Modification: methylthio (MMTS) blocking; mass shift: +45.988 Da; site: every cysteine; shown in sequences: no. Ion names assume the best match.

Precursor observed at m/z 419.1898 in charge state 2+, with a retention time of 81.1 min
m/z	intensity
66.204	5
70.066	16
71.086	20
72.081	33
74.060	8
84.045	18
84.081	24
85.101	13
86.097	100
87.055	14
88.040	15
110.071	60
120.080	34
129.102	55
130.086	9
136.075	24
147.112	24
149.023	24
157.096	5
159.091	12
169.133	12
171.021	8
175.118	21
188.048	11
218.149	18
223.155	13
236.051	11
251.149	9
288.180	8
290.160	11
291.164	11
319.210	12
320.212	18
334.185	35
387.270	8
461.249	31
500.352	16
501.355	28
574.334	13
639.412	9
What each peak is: y1 147.112; y2 218.149; y4 461.249; y5 574.334; y1-H2O 129.102; y1-NH3 130.086; a1 87.055; a2 236.051; imm K-NH3 84.081; imm L/I 86.097; imm W 159.091
Peptide: NCIGWAK
Confidence: 99%
Formula: C36H56N10O9S2
Matched intensity: 38%
Observed mass: 836.365 Da

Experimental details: Organism of origin: Saccharomyces cerevisiae. Conditions of this sample: material: whole cell lysate, affinity pulldown eluate; medium: YPD; time: mid-exponential phase. enzyme=trypsin. Which instrument? Q Exactive.